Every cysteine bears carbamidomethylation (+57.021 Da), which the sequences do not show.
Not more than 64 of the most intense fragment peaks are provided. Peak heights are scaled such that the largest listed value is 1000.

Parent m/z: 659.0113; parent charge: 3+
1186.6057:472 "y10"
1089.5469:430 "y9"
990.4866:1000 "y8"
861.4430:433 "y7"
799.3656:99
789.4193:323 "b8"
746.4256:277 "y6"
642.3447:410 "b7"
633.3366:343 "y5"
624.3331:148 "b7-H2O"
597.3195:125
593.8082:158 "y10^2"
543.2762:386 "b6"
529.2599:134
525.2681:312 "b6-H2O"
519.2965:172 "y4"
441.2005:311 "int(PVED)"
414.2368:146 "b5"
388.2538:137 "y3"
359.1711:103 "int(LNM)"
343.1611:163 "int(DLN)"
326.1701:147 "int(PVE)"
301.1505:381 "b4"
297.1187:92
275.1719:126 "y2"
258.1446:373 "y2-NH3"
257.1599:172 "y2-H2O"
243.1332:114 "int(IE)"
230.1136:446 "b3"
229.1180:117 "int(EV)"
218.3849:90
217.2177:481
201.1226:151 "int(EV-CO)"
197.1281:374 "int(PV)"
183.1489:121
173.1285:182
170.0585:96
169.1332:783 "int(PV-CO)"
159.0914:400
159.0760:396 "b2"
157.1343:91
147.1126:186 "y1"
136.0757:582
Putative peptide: TGAAIEVFPVEDLNMIQK, 0.99
PTMs: none
Mass error: -0.6 ppm
Share of listed intensity explained: 79%
Bonds covered: 16 of 17
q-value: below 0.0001
Species: Streptococcus mutans
Order not shown by the fragments: T1-G2

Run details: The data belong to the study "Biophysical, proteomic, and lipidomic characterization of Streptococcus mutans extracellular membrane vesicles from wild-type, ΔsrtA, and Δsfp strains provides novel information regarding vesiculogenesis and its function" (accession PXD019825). The sample was obtained from Streptococcus mutans serotype C. Digestion was done with trypsin. Run on Q Exactive HF.